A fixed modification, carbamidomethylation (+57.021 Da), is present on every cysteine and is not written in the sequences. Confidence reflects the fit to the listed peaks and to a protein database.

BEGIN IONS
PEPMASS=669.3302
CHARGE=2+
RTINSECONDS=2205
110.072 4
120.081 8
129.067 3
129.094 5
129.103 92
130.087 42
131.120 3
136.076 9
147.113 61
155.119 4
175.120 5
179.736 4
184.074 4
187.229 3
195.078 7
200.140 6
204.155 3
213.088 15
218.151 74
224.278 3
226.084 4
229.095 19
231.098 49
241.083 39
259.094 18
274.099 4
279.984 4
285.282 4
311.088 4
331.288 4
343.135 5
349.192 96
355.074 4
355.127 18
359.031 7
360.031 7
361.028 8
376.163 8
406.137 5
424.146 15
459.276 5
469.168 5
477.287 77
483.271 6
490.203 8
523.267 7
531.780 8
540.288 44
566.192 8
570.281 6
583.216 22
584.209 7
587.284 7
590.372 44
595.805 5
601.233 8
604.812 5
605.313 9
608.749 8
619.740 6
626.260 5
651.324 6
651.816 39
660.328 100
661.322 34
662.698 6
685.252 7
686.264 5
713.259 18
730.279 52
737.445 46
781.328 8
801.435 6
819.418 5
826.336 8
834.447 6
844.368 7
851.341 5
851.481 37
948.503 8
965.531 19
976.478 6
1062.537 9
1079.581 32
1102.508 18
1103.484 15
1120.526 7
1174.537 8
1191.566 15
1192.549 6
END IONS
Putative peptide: EENNNFIKMAK - high
PTMs: none
Formula: C57H92N16O19S
Theoretical neutral mass: 1336.6445 Da
Mass error: +1.0 ppm
Intensity explained: 76%
Bonds covered: 10 of 10
From protein: Stathmin-4 (STMN4, Q9H169)
Protein's organism: Homo sapiens
Order not fixed by the main ion series: none
Peak identities: 147.113 [y1+] | 218.151 [y2+] | 349.192 [y3+] | 477.287 [y4+] | 590.372 [y5+] | 737.445 [y6+] | 851.481 [y7+] | 965.531 [y8+] | 483.271 [y8++] | 1079.581 [y9+] | 540.288 [y9++] | 604.812 [y10++] | 259.094 [b2+] | 601.233 [b5+] | 1120.526 [b9+] | 1191.566 [b10+] | 129.103 [y1-H2O+] | 130.087 [y1-NH3+] | 200.140 [y2-H2O+] | 459.276 [y4-H2O+] | 834.447 [y7-NH3+] | 948.503 [y8-NH3+] | 1062.537 [y9-NH3+] | 531.780 [y9-NH3++] | 595.805 [y10-H2O++] | 241.083 [b2-H2O+] | 355.127 [b3-H2O+] | 469.168 [b4-H2O+] | 583.216 [b5-H2O+] | 584.209 [b5-NH3+] | 730.279 [b6-H2O+] | 844.368 [b7-NH3+] | 1102.508 [b9-H2O+] | 1103.484 [b9-NH3+] | 1174.537 [b10-NH3+] | 587.284 [b10-H2O++] | 231.098 [a2+] | 660.328 [prec-H2O++] | 229.095 [int(NN)] | 376.163 [int(NNF)] | 120.081 [immonium F]

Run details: The sample was prepared from Homo sapiens. The experiment used HCD for fragmentation.